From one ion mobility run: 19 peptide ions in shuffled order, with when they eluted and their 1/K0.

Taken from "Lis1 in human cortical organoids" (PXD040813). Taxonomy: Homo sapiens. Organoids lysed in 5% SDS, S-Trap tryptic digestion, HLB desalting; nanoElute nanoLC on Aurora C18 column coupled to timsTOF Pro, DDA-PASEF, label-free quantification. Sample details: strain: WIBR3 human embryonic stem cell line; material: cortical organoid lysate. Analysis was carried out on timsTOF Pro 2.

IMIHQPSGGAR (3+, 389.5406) RT 12.6 min; 1/K0 = 0.695
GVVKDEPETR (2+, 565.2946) RT 7.1 min; 1/K0 = 0.863
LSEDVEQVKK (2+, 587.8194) RT 11.9 min; 1/K0 = 0.892
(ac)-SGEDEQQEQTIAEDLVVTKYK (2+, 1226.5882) RT 60.0 min; 1/K0 = 1.203
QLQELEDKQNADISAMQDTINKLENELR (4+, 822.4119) RT 81.0 min; 1/K0 = 0.905
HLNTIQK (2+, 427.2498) RT 3.9 min; 1/K0 = 0.777
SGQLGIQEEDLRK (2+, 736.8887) RT 25.6 min; 1/K0 = 0.982
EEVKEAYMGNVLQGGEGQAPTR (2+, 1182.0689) RT 41.7 min; 1/K0 = 1.177
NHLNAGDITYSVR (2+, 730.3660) RT 30.2 min; 1/K0 = 0.933
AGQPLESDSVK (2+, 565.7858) RT 14.0 min; 1/K0 = 0.876
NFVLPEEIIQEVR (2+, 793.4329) RT 76.3 min; 1/K0 = 0.998
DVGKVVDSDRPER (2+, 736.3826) RT 12.4 min; 1/K0 = 0.970
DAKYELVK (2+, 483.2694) RT 16.3 min; 1/K0 = 0.866
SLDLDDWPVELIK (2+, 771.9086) RT 84.3 min; 1/K0 = 0.988
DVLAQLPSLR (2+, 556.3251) RT 59.5 min; 1/K0 = 0.830
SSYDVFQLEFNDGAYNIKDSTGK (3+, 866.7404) RT 64.9 min; 1/K0 = 0.942
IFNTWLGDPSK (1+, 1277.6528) RT 55.2 min; 1/K0 = 1.534
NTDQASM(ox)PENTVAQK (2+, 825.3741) RT 11.3 min; 1/K0 = 0.982
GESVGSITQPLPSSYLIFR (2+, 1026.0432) RT 73.9 min; 1/K0 = 1.130